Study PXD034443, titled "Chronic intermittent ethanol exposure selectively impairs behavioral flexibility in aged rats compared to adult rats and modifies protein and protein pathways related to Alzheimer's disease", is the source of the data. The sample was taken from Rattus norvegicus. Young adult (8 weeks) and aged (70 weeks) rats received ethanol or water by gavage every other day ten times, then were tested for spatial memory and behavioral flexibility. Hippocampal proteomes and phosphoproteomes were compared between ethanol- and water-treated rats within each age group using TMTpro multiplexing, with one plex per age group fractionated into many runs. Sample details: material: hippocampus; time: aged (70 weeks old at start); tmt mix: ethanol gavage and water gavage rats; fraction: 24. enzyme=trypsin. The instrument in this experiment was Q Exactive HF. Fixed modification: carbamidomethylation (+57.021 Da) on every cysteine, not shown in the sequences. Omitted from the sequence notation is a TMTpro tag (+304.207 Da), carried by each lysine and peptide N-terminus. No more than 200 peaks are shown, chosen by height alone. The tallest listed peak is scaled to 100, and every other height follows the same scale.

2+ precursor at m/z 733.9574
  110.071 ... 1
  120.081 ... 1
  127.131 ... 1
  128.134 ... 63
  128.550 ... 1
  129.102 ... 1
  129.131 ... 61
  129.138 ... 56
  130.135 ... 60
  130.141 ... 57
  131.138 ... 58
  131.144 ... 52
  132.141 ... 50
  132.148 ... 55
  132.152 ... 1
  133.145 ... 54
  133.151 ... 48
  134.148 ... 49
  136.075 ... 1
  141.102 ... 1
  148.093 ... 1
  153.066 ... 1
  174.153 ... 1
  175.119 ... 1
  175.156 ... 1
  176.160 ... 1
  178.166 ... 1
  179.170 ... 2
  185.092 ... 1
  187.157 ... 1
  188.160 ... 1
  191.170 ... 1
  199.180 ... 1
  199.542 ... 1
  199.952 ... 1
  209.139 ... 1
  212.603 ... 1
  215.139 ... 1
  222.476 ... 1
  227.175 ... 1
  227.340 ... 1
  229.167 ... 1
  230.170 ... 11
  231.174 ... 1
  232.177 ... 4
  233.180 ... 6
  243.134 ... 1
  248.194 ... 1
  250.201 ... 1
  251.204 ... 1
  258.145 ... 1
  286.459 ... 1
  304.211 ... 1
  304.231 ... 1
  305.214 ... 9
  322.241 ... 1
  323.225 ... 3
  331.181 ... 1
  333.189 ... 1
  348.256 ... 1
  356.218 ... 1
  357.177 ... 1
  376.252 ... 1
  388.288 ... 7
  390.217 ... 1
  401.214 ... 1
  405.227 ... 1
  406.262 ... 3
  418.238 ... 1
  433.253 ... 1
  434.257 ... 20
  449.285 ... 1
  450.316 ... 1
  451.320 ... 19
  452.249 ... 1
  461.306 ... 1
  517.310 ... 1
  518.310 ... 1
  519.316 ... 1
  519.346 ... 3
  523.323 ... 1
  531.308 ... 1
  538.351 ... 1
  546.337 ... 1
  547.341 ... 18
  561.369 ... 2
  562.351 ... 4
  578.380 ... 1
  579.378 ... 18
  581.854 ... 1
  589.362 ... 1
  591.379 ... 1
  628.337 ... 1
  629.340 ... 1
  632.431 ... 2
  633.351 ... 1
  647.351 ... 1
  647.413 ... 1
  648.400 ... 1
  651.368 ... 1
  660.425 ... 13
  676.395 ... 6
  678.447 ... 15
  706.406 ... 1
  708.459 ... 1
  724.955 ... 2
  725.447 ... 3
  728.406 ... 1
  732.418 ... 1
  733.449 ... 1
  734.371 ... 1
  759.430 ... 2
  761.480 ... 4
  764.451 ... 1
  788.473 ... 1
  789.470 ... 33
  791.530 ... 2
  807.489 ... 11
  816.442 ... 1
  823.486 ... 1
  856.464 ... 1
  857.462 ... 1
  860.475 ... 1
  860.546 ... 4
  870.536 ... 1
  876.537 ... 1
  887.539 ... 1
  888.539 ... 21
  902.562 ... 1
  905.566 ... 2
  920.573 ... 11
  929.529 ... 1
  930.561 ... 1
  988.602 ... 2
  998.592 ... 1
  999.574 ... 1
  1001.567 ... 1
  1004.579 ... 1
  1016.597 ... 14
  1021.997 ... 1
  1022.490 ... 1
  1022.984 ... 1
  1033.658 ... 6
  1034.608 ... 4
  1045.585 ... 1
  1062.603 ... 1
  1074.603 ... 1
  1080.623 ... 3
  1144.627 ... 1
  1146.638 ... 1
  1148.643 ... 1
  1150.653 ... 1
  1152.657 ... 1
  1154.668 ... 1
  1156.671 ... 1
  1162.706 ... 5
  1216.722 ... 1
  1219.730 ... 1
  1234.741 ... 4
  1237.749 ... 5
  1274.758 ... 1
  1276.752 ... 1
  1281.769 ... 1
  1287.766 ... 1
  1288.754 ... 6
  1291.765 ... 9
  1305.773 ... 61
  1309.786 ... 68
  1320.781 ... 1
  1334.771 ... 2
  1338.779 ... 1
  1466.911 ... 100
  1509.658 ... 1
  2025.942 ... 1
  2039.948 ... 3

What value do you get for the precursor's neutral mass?
In daltons, 1465.900, from (m/z − 1.00728) × 2.

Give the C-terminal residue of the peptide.
The residue is lysine (K).

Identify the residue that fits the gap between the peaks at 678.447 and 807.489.
The gap is 129.042, which matches glutamate (E), residue mass 129.043.

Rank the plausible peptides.
  EIIEVQK | 99%

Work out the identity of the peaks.
127.131 [tag reporter]; 128.134 [tag reporter]; 129.131 [tag reporter]; 129.138 [tag reporter]; 130.135 [tag reporter]; 130.141 [tag reporter]; 131.138 [tag reporter]; 131.144 [tag reporter]; 132.141 [tag reporter]; 132.148 [tag reporter]; 132.152 [tag reporter]; 133.145 [tag reporter]; 133.151 [tag reporter]; 134.148 [tag reporter]; 305.214 [intact tag]; 356.218 [int(IIE)]; 357.177 [int(EVQ)]; 406.262 [a1]; 434.257 [b1]; 451.320 [y1]; 519.346 [a2]; 547.341 [b2]; 561.369 [y2-H2O]; 562.351 [y2-NH3]; 579.378 [y2]; 632.431 [a3]; 660.425 [b3]; 678.447 [y3]; 724.955 [prec-H2O²⁺]; 725.447 [prec-NH3²⁺]; 789.470 [b4]; 807.489 [y4]; 860.546 [a5]; 888.539 [b5]; 902.562 [y5-H2O]; 920.573 [y5]; 988.602 [a6]; 998.592 [b6-H2O]; 999.574 [b6-NH3]; 1016.597 [b6]; 1033.658 [y6]; 1466.911 [prec]

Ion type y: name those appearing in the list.
y1, y2, y3, y4, y5 and y6.

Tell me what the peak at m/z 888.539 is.
m/z 888.539 is assigned as b5, that is, the first 5 residues (EIIEV), charge 1+.

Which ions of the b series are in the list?
b1, b2, b3, b4, b5 and b6.